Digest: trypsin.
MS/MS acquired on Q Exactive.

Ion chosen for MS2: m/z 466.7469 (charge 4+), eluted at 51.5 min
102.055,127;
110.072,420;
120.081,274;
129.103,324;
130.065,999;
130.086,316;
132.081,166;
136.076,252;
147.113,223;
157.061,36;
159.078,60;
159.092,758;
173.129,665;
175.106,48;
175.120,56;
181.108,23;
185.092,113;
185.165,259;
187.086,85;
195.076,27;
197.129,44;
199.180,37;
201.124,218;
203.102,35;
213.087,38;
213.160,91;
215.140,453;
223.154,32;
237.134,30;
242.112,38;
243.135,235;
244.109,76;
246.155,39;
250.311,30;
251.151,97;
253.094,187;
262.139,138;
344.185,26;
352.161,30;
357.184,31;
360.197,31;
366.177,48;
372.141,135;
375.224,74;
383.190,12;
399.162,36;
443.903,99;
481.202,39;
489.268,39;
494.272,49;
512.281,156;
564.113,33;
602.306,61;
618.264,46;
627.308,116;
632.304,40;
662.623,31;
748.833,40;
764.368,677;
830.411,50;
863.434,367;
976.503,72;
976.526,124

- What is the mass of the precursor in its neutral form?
  Result 1862.958 Da; calc: (m/z − 1.00728) × 4.

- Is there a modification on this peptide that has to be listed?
  No reportable modification.

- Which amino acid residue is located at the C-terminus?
  Lysine, symbol K.

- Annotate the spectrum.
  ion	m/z
immonium E	102.055
immonium H	110.072
y1-H2O+	129.103
y1-NH3+	130.086
y1+	147.113
int TG	159.078
immonium W	159.092
int TV-CO	173.129
int TT-CO	175.106
int TT-H2O	185.092
int VI-CO	185.165
int TV	201.124
int TT	203.102
int VI	213.160
a2+	215.140
int HL-CO	223.154
int VH	237.134
b2+	243.135
int GW	244.109
int HL	251.151
int HD	253.094
y2+	262.139
b3+	344.185
int VHD	352.161
int DHL	366.177
y3+	375.224
int DHLD	481.202
y4-H2O+	494.272
y4+	512.281
y5+	627.308
y6+	764.368
y7+	863.434
y8+	976.526

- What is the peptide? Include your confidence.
  LETTGWTVIVHDHLDK (firm)

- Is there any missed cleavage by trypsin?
  It has none.